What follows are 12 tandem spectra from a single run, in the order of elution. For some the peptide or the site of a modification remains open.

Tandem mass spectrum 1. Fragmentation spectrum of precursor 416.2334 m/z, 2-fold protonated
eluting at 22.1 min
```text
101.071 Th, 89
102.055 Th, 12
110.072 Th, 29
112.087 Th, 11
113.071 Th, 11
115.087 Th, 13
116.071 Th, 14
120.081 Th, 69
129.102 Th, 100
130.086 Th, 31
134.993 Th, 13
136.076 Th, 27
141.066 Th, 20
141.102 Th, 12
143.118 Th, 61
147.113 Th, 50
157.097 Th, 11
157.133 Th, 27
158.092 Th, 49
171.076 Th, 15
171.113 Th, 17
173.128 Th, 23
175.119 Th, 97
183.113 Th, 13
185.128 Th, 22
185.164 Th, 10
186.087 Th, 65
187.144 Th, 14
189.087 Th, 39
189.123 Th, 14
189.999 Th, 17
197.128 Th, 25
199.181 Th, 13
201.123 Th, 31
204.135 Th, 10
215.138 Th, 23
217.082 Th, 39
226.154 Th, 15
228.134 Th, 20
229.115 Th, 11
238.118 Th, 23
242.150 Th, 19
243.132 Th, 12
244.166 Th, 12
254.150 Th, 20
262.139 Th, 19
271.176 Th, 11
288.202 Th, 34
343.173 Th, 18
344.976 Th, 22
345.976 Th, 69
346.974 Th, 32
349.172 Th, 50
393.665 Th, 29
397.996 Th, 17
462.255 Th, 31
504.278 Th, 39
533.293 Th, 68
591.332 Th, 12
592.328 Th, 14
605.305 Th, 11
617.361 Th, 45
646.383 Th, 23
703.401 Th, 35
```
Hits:
1. [+57.0215]-AGIALSDK [0.90]
PTMs: carbamidomethylation on the N-terminus; Precursor error: +3.0 ppm; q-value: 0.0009; Measured neutral mass: 830.452 Da; Order not fixed by the main ion series: none
Peaks accounted for:
  147.113 y1
  262.139 y2
  349.172 y3
  462.255 y4
  533.293 y5
  646.383 y6
  703.401 y7
  186.087 b2
  129.102 y1-18
  130.086 y1-17
  101.071 a1
  158.092 a2
  271.176 a3
  242.150 GIA internal

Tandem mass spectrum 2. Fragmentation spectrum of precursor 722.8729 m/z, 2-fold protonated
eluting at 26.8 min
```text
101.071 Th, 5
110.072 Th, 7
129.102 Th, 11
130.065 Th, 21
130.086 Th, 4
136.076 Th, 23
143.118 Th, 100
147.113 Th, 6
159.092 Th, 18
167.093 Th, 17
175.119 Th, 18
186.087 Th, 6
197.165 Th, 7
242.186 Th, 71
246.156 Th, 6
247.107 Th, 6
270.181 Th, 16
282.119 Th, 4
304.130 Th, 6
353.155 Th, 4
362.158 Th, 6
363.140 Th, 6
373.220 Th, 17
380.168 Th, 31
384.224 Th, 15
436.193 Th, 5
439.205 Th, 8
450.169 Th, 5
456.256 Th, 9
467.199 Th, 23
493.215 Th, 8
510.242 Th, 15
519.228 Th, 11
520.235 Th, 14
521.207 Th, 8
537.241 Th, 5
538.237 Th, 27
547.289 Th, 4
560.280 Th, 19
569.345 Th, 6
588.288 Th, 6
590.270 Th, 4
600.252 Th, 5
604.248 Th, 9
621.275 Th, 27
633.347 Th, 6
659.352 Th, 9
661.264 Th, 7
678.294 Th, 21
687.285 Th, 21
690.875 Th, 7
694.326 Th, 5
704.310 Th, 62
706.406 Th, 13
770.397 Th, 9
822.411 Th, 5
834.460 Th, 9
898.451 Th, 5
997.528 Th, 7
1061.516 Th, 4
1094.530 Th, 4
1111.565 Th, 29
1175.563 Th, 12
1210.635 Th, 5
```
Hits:
1. [+57.0215]-LVNYQHLM[+15.9949]PTR [0.70]
Measured neutral mass: 1443.731 Da
Peaks accounted for:
  175.119 y1
  373.220 y3
  633.347 y5
  770.397 y6
  898.451 y7
  1061.516 y8
  1175.563 y9
  588.288 y9^2
  270.181 b2
  384.224 b3
  547.289 b4
  456.256 y4-64
  569.345 y5-64
  834.460 y7-64
  997.528 y8-64
  1111.565 y9-64
  1210.635 y10-64
  143.118 a1
  242.186 a2
  690.875 parent-64^2
  101.071 immonium Q
  110.072 immonium H
  136.076 immonium Y

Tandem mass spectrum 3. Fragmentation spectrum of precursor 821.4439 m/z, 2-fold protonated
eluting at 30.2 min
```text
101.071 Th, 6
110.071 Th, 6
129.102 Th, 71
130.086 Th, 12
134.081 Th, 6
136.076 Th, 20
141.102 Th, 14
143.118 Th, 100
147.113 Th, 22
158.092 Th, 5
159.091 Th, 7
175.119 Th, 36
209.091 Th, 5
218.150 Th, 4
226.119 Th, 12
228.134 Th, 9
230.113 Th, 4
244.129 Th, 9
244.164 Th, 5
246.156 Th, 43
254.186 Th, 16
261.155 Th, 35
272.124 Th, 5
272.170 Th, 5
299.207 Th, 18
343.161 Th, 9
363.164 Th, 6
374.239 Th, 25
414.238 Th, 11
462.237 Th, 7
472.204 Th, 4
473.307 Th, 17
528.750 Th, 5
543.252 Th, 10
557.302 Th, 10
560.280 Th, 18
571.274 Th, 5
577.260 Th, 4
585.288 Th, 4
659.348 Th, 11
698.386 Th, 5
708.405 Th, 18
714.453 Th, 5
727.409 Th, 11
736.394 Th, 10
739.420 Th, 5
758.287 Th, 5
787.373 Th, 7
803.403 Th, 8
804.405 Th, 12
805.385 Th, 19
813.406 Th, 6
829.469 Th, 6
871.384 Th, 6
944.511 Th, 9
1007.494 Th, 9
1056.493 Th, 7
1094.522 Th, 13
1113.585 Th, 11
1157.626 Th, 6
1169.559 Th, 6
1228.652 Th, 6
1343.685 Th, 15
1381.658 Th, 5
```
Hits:
1. [+57.0215]-LKDANVDDQIVLNK [0.80]
Measured neutral mass: 1640.873 Da
Peaks accounted for:
  147.113 y1
  261.155 y2
  374.239 y3
  473.307 y4
  714.453 y6
  829.469 y7
  944.511 y8
  1157.626 y10
  1228.652 y11
  1343.685 y12
  736.394 y13^2
  299.207 b2
  414.238 b3
  698.386 b6
  813.406 b7
  1056.493 b9
  528.750 b9^2
  1169.559 b10
  585.288 b10^2
  129.102 y1-18
  130.086 y1-17
  244.129 y2-17
  143.118 a1
  228.134 LN internal
  472.204 DDQI internal
  101.071 immonium Q

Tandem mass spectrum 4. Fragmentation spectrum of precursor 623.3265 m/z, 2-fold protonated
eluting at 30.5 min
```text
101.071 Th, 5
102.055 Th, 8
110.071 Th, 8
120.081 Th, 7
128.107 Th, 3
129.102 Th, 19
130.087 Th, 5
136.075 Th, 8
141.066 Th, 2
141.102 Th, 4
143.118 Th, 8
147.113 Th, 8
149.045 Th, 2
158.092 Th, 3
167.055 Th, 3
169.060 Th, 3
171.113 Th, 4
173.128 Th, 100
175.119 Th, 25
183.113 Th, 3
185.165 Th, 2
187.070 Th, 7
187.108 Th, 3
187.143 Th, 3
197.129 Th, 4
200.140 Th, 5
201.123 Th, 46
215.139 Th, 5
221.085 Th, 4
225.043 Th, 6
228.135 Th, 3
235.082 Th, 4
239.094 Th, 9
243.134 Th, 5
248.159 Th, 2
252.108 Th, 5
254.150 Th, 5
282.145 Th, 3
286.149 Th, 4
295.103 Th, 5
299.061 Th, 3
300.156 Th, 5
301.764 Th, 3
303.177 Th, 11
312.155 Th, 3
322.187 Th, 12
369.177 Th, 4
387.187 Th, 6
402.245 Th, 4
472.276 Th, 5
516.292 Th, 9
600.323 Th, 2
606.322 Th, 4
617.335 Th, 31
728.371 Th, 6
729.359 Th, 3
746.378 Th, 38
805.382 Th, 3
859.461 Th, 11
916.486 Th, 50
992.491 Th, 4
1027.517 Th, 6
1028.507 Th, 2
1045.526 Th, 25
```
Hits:
1. SLEGLQ[+0.9840]TNVQR [0.99]
PTMs: deamidation on Q6; Precursor error: +1.9 ppm; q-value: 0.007; Measured neutral mass: 1244.638 Da; Order not fixed by the main ion series: S1-L2
Peaks accounted for:
  175.119 y1
  303.177 y2
  402.245 y3
  516.292 y4
  617.335 y5
  746.378 y6
  859.461 y7
  916.486 y8
  1045.526 y9
  201.123 b2
  387.187 b4
  158.092 y1-17
  286.149 y2-17
  728.371 y6-18
  1027.517 y9-18
  1028.507 y9-17
  183.113 b2-18
  312.155 b3-18
  369.177 b4-18
  173.128 a2
  143.118 GL-28 internal
  169.060 EG-18 internal
  171.113 GL internal
  187.070 EG internal
  200.140 VQ-28 internal
  215.139 LE-28 internal
  228.135 VQ internal
  243.134 LE internal
  282.145 LEG-18 internal
  300.156 LEG internal
  101.071 immonium Q
  102.055 immonium E

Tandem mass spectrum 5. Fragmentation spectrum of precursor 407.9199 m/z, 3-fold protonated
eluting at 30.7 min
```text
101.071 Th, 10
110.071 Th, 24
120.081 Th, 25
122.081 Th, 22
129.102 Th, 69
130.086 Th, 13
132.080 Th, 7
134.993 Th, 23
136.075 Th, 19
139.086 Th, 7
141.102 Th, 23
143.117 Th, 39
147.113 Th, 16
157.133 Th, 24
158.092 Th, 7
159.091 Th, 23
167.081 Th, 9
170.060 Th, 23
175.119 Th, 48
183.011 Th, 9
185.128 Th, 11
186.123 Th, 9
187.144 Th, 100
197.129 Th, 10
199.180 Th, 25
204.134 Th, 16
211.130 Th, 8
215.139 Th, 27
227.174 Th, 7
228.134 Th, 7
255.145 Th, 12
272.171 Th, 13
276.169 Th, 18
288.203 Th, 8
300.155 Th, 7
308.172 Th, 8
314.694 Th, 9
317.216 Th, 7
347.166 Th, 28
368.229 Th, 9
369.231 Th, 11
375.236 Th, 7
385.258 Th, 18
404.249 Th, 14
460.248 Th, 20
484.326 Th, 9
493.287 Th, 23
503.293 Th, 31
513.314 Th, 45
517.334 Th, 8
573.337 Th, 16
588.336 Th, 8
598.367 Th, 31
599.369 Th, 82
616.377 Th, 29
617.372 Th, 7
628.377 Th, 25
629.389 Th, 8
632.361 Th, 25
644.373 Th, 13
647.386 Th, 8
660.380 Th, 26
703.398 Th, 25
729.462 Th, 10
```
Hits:
1. KGIH[+57.0215]IINLTR [0.70]
Measured neutral mass: 1220.738 Da
Peaks accounted for:
  175.119 y1
  276.169 y2
  503.293 y4
  616.377 y5
  729.462 y6
  186.123 b2
  493.287 b4
  158.092 y1-17
  598.367 y5-18
  141.102 b3-18^2
  110.071 immonium H

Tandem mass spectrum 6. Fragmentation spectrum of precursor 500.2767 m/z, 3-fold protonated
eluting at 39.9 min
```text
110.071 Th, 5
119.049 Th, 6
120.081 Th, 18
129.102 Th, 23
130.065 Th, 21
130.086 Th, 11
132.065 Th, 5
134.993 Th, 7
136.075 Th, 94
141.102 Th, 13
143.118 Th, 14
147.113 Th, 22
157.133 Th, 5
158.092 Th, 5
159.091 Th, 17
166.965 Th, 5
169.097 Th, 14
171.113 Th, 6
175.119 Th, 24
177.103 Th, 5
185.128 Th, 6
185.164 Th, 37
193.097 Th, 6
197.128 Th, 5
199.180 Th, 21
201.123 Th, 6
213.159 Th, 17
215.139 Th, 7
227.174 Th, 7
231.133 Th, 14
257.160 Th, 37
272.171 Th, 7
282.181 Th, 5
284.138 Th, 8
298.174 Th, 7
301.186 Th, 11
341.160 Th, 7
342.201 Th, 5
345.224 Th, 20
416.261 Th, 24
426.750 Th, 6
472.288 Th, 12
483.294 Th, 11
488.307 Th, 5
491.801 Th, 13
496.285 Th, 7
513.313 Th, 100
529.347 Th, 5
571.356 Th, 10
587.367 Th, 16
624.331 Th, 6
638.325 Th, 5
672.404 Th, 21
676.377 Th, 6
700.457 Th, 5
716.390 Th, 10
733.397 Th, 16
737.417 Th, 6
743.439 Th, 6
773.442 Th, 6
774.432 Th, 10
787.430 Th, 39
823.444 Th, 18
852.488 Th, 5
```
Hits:
1. [+57.0215]-KPVTPWGYPALGR [0.45]
2. K[+57.0215]PVTPWGYPALGR [0.05]
Measured neutral mass: 1497.808 Da
Peaks accounted for for the leading candidate:
  175.119 y1
  345.224 y3
  416.261 y4
  513.313 y5
  257.160 y5^2
  676.377 y6
  733.397 y7
  483.294 b4
  823.444 b7
  158.092 y1-17
  496.285 y5-17
  141.102 PA-28 internal
  143.118 LG-28 internal
  157.133 AL-28 internal
  169.097 PA internal
  171.113 LG internal
  185.128 AL internal
  197.128 PV internal
  201.123 VT internal
  282.181 PAL internal
  284.138 PW internal
  298.174 PVT internal
  341.160 PWG internal
  638.325 PVTPWG internal
  136.075 immonium Y
  159.091 immonium W

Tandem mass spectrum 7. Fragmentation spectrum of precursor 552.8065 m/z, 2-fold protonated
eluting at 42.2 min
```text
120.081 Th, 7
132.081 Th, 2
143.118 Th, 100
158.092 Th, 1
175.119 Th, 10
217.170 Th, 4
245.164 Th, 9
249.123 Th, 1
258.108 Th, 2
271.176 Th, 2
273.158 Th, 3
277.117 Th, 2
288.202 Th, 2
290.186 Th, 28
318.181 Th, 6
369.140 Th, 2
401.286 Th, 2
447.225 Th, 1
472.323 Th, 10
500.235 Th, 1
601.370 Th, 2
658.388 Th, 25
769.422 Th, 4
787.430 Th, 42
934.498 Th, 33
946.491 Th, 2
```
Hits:
1. [+57.0215]-IFEGEALLR [0.85]
PTMs: carbamidomethylation on the N-terminus; Precursor error: +0.8 ppm; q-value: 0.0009; Measured neutral mass: 1103.598 Da; Order not fixed by the main ion series: none
Peaks accounted for:
  175.119 y1
  288.202 y2
  401.286 y3
  472.323 y4
  601.370 y5
  658.388 y6
  787.430 y7
  934.498 y8
  318.181 b2
  447.225 b3
  158.092 y1-17
  271.176 y2-17
  769.422 y7-18
  143.118 a1
  290.186 a2
  249.123 FE-28 internal
  258.108 GEA internal
  277.117 FE internal
  120.081 immonium F

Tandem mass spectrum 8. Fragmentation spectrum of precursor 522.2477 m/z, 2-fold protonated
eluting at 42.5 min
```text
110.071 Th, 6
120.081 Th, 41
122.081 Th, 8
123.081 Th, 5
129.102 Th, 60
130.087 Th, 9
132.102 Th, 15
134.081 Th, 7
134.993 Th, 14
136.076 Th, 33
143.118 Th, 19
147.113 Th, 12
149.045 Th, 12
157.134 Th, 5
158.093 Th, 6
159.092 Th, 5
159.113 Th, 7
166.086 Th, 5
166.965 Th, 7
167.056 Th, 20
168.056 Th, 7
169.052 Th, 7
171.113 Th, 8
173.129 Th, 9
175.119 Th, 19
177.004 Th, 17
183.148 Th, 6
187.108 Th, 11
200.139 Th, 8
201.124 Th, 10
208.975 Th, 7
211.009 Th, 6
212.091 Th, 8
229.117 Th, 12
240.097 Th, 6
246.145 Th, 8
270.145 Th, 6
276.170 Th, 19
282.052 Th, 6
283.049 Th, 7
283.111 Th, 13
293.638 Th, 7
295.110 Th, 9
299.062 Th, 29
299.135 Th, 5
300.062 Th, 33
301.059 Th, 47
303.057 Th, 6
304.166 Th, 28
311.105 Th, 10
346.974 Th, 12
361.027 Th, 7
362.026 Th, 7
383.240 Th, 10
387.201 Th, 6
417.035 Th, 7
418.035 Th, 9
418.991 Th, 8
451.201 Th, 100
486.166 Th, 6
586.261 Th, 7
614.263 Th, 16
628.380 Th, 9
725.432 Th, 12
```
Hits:
1. [+57.0215]-VFM[+15.9949]YPSNI [0.65]
Measured neutral mass: 1042.481 Da
Peaks accounted for:
  132.102 y1
  246.145 y2
  304.166 b2
  451.201 b3
  614.263 b4
  229.117 y2-17
  387.201 b3-64
  129.102 a1
  276.170 a2
  299.135 PSN internal
  120.081 immonium F
  136.076 immonium Y

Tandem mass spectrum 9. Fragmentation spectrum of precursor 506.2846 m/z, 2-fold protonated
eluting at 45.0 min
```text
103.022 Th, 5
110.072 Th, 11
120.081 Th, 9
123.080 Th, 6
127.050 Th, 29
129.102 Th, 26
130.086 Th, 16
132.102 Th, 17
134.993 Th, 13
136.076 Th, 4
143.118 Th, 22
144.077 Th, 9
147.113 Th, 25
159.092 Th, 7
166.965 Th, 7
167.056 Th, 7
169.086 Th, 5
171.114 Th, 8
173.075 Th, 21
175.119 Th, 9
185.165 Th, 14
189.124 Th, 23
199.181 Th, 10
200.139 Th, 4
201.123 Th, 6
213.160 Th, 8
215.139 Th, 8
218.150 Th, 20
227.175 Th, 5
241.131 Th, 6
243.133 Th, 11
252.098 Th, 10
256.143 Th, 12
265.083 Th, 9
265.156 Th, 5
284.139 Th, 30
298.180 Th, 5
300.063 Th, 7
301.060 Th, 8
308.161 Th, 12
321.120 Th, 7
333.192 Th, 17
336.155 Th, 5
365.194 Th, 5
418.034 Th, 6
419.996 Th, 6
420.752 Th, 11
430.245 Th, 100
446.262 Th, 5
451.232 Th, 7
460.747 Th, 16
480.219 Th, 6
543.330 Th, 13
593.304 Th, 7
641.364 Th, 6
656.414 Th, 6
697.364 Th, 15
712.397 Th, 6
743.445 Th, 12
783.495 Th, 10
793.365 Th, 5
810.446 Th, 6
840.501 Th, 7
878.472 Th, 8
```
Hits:
1. [+57.0215]-NPSLLPWK [0.85]
PTMs: carbamidomethylation on the N-terminus; Precursor error: -0.3 ppm; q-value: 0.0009; Measured neutral mass: 1010.555 Da; Order not fixed by the main ion series: none
Peaks accounted for:
  147.113 y1
  333.192 y2
  430.245 y3
  543.330 y4
  656.414 y5
  743.445 y6
  840.501 y7
  420.752 y7^2
  129.102 y1-18
  130.086 y1-17
  252.098 b2-17
  451.232 b4-18
  144.077 a1
  241.131 a2
  159.092 immonium W

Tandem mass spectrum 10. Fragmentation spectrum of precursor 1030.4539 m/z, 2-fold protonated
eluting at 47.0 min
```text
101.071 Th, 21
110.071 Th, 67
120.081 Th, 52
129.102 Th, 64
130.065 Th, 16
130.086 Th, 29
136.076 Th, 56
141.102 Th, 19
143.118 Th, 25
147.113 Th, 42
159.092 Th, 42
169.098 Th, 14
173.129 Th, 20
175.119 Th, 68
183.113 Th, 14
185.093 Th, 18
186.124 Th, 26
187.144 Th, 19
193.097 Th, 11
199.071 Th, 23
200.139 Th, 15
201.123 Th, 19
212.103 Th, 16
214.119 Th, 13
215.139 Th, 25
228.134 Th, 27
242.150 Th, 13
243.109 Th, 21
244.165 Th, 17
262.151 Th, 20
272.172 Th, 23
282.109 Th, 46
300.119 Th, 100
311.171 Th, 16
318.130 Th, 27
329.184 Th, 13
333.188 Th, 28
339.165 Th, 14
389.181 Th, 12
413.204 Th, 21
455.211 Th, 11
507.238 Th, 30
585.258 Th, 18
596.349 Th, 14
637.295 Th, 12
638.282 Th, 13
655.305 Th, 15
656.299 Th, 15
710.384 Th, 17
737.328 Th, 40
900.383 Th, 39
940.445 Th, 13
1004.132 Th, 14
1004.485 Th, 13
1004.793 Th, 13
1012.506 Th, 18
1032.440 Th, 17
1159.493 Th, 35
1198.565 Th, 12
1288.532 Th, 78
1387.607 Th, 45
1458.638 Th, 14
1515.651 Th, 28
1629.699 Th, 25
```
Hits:
1. DTTLNGGVEQM[+57.0215]YTEMASR [0.25]
2. DTTLNGGVEQMYTE[+57.0215]MASR [0.05]
3. DTTLNGGVEQMYTEM[+57.0215]ASR [0.05]
Measured neutral mass: 2058.893 Da
Peaks accounted for for the leading candidate:
  175.119 y1
  262.151 y2
  333.188 y3
  1458.638 y12
  1515.651 y13
  1629.699 y14
  318.130 b3
  199.071 b2-18
  300.119 b3-18
  413.204 b4-18
  214.119 GGV internal
  311.171 TLN-18 internal
  329.184 TLN internal
  101.071 immonium Q
  136.076 immonium Y

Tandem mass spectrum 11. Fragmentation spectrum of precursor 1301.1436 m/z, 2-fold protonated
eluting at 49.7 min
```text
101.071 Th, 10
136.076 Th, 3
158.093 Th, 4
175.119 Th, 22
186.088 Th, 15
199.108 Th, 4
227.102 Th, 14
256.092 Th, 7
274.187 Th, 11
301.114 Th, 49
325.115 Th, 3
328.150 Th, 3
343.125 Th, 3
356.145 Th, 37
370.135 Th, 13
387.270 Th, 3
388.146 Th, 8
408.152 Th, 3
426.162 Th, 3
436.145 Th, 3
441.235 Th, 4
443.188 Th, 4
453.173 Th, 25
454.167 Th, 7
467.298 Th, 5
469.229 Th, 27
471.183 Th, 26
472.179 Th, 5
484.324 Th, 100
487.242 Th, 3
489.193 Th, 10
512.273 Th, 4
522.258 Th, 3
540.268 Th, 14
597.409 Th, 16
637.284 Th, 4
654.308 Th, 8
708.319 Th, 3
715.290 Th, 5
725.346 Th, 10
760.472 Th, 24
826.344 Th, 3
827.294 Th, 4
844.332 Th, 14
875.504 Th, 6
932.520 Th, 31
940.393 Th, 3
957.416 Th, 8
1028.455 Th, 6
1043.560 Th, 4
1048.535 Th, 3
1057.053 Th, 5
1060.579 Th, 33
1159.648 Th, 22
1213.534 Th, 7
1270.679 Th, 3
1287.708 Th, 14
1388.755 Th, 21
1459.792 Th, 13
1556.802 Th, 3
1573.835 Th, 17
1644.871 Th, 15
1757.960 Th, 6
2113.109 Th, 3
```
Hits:
1. [+57.0215]-AGDSTPEELANATQVQGDYLPIVR [0.75]
Measured neutral mass: 2600.273 Da
Peaks accounted for:
  175.119 y1
  274.187 y2
  387.270 y3
  484.324 y4
  597.409 y5
  760.472 y6
  875.504 y7
  932.520 y8
  1060.579 y9
  1159.648 y10
  1287.708 y11
  1388.755 y12
  1459.792 y13
  1573.835 y14
  1644.871 y15
  1757.960 y16
  2113.109 y19
  1057.053 y19^2
  186.088 b2
  301.114 b3
  388.146 b4
  489.193 b5
  715.290 b7
  844.332 b8
  957.416 b9
  1028.455 b10
  1213.534 b12
  467.298 y4-17
  1043.560 y9-17
  1270.679 y11-17
  1556.802 y14-17
  1048.535 y19-17^2
  370.135 b4-18
  471.183 b5-18
  101.071 a1
  158.093 a2
  199.108 TP internal
  227.102 PE internal
  328.150 TPE internal
  356.145 PEE internal
  469.229 PEEL internal
  540.268 PEELA internal
  654.308 PEELAN internal
  136.076 immonium Y

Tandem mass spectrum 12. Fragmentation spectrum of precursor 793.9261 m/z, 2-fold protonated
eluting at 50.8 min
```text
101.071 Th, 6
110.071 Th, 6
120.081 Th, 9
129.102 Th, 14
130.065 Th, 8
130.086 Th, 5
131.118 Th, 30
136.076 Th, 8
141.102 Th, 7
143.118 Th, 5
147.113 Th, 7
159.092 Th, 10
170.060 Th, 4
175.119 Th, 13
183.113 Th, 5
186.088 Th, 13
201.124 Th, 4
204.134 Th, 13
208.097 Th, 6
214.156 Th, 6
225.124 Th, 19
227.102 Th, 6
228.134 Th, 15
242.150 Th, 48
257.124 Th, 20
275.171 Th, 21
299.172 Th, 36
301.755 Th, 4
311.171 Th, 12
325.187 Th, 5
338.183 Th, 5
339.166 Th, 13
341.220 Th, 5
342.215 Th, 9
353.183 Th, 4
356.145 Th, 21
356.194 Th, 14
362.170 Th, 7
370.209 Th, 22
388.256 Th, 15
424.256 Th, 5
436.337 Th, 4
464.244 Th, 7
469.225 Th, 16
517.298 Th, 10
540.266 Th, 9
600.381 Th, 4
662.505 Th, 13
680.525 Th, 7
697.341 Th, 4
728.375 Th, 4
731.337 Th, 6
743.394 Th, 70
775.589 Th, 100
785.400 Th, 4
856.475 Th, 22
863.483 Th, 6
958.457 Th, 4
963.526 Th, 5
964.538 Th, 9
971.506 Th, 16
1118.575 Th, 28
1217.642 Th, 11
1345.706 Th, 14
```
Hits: no reliable match
Measured neutral mass: 1585.838 Da

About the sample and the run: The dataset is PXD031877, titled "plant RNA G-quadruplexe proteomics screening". The specimen is from Arabidopsis thaliana. Recorded for this sample: material: 7-day-old seedling lysate. Digestion enzyme: trypsin. The experiment used Q Exactive HF-X as its mass spectrometer.